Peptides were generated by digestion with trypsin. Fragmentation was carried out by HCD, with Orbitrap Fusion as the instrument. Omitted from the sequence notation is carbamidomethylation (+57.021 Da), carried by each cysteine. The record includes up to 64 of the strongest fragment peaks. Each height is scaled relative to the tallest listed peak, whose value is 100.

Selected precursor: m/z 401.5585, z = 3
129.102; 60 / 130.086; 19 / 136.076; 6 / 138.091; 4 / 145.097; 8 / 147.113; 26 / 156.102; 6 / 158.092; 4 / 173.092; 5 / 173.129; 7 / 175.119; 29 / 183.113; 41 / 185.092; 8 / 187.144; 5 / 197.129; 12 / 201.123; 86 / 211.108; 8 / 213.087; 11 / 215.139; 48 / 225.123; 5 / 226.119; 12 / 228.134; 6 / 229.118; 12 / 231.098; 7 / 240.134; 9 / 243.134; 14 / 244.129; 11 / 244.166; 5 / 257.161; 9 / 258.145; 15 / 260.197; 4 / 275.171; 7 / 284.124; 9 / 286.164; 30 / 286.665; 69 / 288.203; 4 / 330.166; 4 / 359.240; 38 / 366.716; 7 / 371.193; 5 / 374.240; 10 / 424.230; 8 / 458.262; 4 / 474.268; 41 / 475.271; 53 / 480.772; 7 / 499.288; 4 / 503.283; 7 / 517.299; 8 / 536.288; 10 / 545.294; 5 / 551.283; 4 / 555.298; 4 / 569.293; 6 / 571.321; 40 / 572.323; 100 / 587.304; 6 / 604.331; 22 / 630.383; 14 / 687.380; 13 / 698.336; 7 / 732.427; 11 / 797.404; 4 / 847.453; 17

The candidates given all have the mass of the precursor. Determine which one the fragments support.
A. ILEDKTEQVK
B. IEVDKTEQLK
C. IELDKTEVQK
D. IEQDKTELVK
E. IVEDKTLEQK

Candidate C. The matched b and y ions number 9 for A, 6 for B, 13 for C, 5 for D and 5 for E.

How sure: high, 99%
Annotation: {"147.11": "y1 +K", "275.17": "y2 +Q", "138.09": "y2^2", "374.24": "y3 +V", "503.28": "y4 +E", "604.33": "y5 +T", "732.43": "y6 +K", "366.72": "y6^2", "847.45": "y7 +D", "424.23": "y7^2", "480.77": "y8^2 +L", "545.29": "y9^2 +E", "243.13": "b2 +IE", "129.10": "y1-H2O", "130.09": "y1-NH3", "257.16": "y2-H2O", "258.15": "y2-NH3", "587.30": "y5-NH3", "536.29": "y9-H2O^2", "225.12": "b2-H2O", "215.14": "a2", "330.17": "int TEV", "458.26": "int LDKT"}